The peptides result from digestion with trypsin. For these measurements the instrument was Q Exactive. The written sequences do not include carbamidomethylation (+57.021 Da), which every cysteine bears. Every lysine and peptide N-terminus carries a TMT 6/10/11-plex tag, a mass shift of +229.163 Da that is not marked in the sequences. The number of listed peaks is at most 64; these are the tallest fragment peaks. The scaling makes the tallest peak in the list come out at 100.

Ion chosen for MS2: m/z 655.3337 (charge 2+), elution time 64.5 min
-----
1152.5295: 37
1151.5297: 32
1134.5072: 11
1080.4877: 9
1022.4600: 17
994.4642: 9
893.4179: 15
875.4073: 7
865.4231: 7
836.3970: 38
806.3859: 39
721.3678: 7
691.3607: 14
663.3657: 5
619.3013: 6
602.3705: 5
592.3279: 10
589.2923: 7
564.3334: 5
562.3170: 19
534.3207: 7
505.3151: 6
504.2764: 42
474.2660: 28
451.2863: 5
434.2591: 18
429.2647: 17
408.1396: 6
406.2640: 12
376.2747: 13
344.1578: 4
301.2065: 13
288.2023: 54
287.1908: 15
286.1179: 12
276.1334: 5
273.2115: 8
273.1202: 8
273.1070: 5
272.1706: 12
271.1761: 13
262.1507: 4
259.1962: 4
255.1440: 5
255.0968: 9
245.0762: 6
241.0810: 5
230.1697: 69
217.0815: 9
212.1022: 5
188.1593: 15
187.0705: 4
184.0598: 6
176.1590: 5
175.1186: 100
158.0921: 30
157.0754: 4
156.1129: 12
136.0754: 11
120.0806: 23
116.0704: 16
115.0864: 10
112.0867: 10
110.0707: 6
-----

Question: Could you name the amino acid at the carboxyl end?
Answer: R, that is, arginine.

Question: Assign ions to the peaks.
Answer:
112.0867 Imm-R-NH3
120.0806 Imm-F
158.0921 y1-NH3
175.1186 y1
217.0815 int SE
230.1697 whole tag
245.0762 int ED
259.1962 a1
271.1761 y2-NH3
276.1334 int FQ
287.1908 b1
288.2023 y2
406.2640 a2
434.2591 b2
504.2764 y4
534.3207 a3
562.3170 b3
619.3013 y5
663.3657 a4
691.3607 b4
806.3859 b5
865.4231 a6
875.4073 b6-H2O
893.4179 b6
994.4642 a7
1022.4600 b7

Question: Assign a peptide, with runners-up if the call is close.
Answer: GFQEDSEIR
Match probability: 0.99
Lower-ranked matches: none found

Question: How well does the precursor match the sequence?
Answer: The computed m/z is 655.3329; the error is therefore +1.2 ppm.

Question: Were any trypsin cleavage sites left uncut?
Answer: Zero.